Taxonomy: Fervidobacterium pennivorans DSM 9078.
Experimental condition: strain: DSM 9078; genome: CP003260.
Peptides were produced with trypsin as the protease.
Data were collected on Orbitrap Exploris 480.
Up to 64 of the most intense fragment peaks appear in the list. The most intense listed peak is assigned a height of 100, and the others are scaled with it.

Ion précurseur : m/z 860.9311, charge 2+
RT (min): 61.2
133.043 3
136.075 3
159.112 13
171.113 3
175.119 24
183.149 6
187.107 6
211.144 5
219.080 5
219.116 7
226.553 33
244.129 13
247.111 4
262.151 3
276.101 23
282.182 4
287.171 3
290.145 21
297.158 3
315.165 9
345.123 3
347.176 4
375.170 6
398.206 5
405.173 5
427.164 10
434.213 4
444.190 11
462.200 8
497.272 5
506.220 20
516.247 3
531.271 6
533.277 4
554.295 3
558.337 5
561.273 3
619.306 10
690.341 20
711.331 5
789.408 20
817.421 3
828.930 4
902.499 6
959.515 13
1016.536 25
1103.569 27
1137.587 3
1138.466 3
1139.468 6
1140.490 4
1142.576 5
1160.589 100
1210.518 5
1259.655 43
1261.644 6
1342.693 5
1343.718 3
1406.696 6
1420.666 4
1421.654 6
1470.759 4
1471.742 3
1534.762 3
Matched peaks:
mz,ion
175.12,y1 +R
290.15,y2 +D
405.17,y3 +D
506.22,y4 +T
619.31,y5 +I
690.34,y6 +A
789.41,y7 +V
902.50,y8 +I
959.52,y9 +G
1016.54,y10 +G
1103.57,y11 +S
1160.59,y12 +G
1259.66,y13 +V
1406.70,y14 +M[Oxidation]
1534.76,y16 +GA
817.42,y17(2+) +V
187.11,b2 +SV
244.13,b3 +G
315.17,b4 +A
462.20,b5 +M[Oxidation]
561.27,b6 +V
1142.58,y12-18
1342.69,y14-64
1470.76,y16-64
297.16,b4-18
398.21,b5-64
444.19,b5-18
497.27,b6-64
554.30,b7-64
159.11,a2
287.17,a4
533.28,a6
828.93,prec-64(2+)
171.11,internal GI
219.08,internal AM[Oxidation]
219.12,internal M[Oxidation]V-28
247.11,internal M[Oxidation]V
276.10,internal GAM[Oxidation]
375.17,internal VGAM[Oxidation]
Peptide: SVGAM[Oxidation]VGSGGIVAITDDR - 99%
Modified residues: oxidation on M5; Theoretical neutral mass: 1719.8461 Da; Error: +0.9 ppm; Explained intensity: 78%; Cleavages seen: 17 of 17; Source protein: NADH:ubiquinone oxidoreductase, NADH-binding (51 kD) subunit (Ferpe_0861, H9UBT2); Measured neutral mass: 1719.848 Da; Stretches of unproven order: none